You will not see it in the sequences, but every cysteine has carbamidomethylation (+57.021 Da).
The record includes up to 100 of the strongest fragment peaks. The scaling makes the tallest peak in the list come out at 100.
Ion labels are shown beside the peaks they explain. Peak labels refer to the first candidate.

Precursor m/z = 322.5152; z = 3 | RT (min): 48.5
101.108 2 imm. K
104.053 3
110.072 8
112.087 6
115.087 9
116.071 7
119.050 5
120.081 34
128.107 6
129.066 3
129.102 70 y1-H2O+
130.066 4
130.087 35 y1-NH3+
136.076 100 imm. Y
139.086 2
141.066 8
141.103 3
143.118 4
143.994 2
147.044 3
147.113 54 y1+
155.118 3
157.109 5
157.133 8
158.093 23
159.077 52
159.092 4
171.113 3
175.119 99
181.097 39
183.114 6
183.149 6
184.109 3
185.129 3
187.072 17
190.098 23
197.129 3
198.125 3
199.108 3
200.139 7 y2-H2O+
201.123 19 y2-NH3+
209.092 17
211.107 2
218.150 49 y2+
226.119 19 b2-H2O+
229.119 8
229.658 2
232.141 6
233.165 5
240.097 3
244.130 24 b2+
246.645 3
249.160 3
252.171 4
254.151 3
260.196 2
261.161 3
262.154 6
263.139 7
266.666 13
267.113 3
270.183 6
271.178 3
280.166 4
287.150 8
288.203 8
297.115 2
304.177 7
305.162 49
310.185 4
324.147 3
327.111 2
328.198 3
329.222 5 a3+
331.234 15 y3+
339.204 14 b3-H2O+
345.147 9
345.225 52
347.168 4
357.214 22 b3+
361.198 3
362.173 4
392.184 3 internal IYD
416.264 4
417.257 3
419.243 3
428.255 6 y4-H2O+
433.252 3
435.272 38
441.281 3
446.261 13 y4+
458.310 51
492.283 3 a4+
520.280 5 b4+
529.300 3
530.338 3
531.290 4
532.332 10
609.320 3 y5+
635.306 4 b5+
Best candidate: DKIYDLAK (confidence 0.99)
Calculated monoisotopic mass: 964.5229 Da
Error: +0.9 ppm
Cleavages seen: 6 of 7
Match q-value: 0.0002
Order not fixed by the main ion series: D1-K2

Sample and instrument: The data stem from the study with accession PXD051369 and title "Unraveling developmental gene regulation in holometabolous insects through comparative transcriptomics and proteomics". This one is from Bombyx mori. Recorded for this sample: material: whole animal; time: egg, freshly laid (white); stage: egg. Peptides were generated by digestion with trypsin. The fragmentation method was HCD, and the measurements were made on Orbitrap Exploris 480.